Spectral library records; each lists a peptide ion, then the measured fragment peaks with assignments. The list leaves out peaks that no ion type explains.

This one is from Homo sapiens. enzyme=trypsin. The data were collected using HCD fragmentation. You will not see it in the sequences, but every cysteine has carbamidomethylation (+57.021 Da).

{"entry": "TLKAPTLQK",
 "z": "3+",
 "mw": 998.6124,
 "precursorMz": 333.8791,
 "Mz": [70.066,74.061,84.045,84.082,86.097,101.072,129.103,130.087,147.113,187.145,215.140,257.162,258.145,275.173,313.225,327.876,384.243,384.739,388.257,393.249,414.273,449.792,471.295,568.345,586.355,657.392],
 "I": [31,27,21,29,100,9,53,9,10,28,5,7,10,5,2,2,5,2,9,5,7,2,2,2,10,6],
 "label": ["imm(P)","y_1++","imm(Q-NH3)","imm(K-NH3)","imm(L/I)","imm(Q)","y_1-H2O","y_1-NH3","y_1","a_2","b_2","y_2-H2O","y_2-NH3","y_2","int(LKA)","p-H2O+++","y_7-H2O++","y_7-NH3++","y_3","y_7++","b_4","y_8++","y_4-H2O","y_5-H2O","y_5","y_6"]}
P(correct): 99%